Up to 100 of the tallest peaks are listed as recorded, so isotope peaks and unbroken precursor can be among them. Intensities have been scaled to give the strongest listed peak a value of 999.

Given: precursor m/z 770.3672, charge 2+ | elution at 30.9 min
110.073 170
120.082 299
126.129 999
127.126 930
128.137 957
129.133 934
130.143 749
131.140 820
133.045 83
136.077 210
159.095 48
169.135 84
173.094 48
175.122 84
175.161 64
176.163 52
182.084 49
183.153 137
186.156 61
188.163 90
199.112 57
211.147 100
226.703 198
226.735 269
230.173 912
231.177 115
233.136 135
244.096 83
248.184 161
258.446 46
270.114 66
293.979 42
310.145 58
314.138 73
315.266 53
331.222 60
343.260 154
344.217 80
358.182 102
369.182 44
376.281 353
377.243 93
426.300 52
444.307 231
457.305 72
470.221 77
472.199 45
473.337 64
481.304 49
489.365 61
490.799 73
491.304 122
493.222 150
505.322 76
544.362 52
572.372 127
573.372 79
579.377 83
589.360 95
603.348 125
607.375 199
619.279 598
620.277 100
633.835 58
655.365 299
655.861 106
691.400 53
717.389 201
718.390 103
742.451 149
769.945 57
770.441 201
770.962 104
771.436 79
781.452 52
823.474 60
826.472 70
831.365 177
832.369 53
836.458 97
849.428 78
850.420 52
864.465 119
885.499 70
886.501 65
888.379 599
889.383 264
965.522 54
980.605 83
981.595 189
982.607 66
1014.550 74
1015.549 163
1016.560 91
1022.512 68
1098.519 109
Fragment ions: y1 (182.084), b1 (344.217), b3 (619.279), b5 (831.365), b6 (888.379), b8 (1098.519), imm(C(cam)) (133.045), imm(Y) (136.077), whole tag (230.173), tag reporter (126.129), tag reporter (127.126), tag reporter (128.137), tag reporter (129.133), tag reporter (130.143), tag reporter (131.140), whole tag isotope (231.177), b3 isotope (620.277), b5 isotope (832.369), b6 isotope (889.383)
Peptide call: [+229.1629]-NC[+57.0215]DPDGPLM[+15.9949]LY
Confidence in the match: firm, 99%
Formula: C63[13C]4H103N14[15N]O22S2
Precursor error: +16.3 ppm
Termini: one end was not made by the enzyme
Order not shown by the fragments: C2-D3, P4-D5, P7-L8, M9-L10

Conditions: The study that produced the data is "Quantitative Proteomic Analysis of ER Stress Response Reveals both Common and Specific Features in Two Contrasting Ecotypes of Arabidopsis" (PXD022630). This one is from Arabidopsis thaliana. The study compares the proteome response to endoplasmic reticulum stress, induced by tunicamycin, in seedlings of two Arabidopsis ecotypes (Col and Ler) differing in stress sensitivity, with a bzip28 bzip60 double mutant in the Col background as a further control. Untreated and treated seedlings were analysed in three biological replicates using TMT isobaric labelling, so each run holds a mix of conditions. Sample conditions: material: whole seedlings. Cleavage enzyme: trypsin. The instrument in this experiment was Q Exactive; ions were fragmented by HCD.